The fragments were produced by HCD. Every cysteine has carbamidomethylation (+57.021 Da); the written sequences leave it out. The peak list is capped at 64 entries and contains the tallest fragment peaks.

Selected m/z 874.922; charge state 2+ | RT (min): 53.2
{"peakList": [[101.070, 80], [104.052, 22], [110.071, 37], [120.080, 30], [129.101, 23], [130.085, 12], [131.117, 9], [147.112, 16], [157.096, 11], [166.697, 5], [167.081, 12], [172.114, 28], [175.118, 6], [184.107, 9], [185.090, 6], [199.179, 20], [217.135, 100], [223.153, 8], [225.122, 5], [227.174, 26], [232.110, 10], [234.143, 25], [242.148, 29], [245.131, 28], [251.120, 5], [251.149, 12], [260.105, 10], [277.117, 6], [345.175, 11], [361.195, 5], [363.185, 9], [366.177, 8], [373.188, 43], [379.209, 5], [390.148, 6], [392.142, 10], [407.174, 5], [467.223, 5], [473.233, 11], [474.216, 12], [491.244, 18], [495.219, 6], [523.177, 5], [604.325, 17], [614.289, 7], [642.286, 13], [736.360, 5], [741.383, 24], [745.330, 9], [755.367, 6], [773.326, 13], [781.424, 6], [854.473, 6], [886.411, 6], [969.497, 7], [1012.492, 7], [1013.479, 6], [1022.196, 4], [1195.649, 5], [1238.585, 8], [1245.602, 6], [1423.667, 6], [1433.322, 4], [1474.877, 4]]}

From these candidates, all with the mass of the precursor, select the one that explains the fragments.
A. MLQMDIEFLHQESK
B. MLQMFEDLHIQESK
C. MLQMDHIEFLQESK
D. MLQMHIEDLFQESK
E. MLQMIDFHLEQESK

B fits best.

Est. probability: 99%
Peak identities: 101.070 imm. Q, 104.052 imm. M, 110.071 imm. H, 120.080 imm. F, 129.101 y1-H2O, 130.085 y1-NH3, 147.112 y1, 217.135 a2, 223.153 int LH-CO, 232.110 int QM-CO, 234.143 y2, 242.148 int LQ, 245.131 b2, 251.149 int LH, 260.105 int QM, 277.117 int FE, 345.175 y3-H2O, 363.185 y3, 366.177 int DLH, 373.188 b3, 379.209 int HIQ, 392.142 int FED, 407.174 int QMF, 473.233 y4-H2O, 474.216 y4-NH3, 491.244 y4, 495.219 int EDLH, 604.325 y5, 741.383 y6, 854.473 y7, 969.497 y8, 1245.602 y10